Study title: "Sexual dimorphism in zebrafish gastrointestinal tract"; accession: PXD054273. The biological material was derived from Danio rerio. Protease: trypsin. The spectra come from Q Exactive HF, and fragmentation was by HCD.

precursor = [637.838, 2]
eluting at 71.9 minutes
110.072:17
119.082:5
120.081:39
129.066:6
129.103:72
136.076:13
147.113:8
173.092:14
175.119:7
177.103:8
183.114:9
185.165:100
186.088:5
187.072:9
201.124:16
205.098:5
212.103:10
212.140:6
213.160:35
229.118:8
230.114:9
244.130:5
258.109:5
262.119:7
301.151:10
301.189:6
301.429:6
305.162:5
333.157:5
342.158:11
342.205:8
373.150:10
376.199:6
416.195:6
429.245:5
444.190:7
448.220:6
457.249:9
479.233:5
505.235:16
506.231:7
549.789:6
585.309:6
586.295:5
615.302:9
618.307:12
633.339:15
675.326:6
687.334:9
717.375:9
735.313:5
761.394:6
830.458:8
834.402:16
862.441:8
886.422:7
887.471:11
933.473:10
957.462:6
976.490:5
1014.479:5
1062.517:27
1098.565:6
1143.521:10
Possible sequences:
* LVEVFTEYFK, 99%
Mods: none
Calculated mass: 1273.6594 Da
Explained intensity: 47%
Stretches of unproven order: L1-V2, Y8-F9
Peak annotations: 185.165: a2, 129.103: y1-H2O, 120.081: imm(F), 213.160: b2, 1062.517: y8, 834.402: y6, 136.076: imm(Y), 933.473: y7, 457.249: y3, 687.334: y5, 147.113: y1, 342.205: b3, 586.295: y4